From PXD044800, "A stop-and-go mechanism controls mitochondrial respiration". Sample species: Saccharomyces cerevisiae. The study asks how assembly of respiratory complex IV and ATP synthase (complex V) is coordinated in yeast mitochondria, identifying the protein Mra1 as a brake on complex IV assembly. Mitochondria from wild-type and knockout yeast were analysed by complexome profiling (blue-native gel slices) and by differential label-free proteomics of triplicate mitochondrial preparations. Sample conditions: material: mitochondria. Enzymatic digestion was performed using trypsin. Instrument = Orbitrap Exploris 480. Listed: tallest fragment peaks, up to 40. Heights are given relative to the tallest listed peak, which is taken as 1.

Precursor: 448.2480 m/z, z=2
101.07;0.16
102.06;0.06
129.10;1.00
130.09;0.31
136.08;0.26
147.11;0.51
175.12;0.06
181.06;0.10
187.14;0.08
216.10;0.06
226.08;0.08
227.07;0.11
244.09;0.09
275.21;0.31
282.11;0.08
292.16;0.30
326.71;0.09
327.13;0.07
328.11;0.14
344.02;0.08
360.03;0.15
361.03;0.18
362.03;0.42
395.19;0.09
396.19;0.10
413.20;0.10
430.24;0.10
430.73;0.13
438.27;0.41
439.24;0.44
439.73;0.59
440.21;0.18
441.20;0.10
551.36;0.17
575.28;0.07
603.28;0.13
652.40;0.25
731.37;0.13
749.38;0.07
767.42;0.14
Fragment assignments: 147.11 y_1, 275.21 y_2, 438.27 y_3, 551.36 y_4, 652.40 y_5, 326.71 y_5^2, 767.42 y_6, 244.09 b_2, 749.38 b_6, 129.10 y_1-18, 130.09 y_1-17, 226.08 b_2-18, 227.07 b_2-17, 327.13 b_3-18, 328.11 b_3-17, 440.21 b_4-18, 441.20 b_4-17, 603.28 b_5-18, 731.37 b_6-18, 101.07 a_1, 216.10 a_2, 439.24 prec-18^2, 439.73 prec-17^2, 292.16 internal YK, 136.08 imm(Y)
Interpretation: QDTIYKK 75%